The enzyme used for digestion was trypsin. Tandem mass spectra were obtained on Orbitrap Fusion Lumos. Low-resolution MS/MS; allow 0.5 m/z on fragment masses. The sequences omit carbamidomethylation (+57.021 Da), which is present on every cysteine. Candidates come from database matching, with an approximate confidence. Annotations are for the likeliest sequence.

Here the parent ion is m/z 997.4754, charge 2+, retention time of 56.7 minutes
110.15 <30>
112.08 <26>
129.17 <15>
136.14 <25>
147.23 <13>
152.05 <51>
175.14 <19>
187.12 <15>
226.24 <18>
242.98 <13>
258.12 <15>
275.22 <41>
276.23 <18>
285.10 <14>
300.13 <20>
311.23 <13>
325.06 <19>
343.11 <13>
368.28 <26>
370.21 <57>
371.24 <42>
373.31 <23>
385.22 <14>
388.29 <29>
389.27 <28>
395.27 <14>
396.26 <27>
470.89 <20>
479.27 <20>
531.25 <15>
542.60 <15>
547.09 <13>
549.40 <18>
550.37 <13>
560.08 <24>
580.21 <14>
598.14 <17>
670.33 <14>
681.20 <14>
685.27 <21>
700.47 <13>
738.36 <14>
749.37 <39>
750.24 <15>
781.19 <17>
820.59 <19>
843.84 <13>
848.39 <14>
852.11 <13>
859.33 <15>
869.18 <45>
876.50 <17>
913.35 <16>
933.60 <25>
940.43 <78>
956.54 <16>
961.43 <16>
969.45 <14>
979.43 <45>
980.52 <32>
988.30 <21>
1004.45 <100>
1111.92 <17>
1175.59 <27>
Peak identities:
175.14: y1 +R
549.40: y4 +NM(ox)I
749.37: y6 +SI
1004.45: y9 +PSA
1175.59: y11 +GN
933.60: y18(2+)
129.17: b2 +GA
242.98: b3 +N
300.13: b4 +G
531.25: y4-H2O
395.27: b5-H2O
396.26: b5-NH3
859.33: b10-NH3
385.22: a5
848.39: a10 or y16(2+)
876.50: y17(2+) or b10
750.24: y6 13C
Peptide candidates:
  GANGLM(ox)TGTGNPSASINM(ox)IR | 99%
PTMs: oxidation on M6 and oxidation on M18; Theoretical neutral mass: 1992.9357 Da; Mass error: +0.3 ppm; Share of listed intensity explained: 27%; Bonds covered: 8 of 19; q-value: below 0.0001; Observed mass: 1992.936 Da; Stretches of unproven order: G1-A2, L5-T9, G10-N11, P12-A14, S15-I16, N17-I19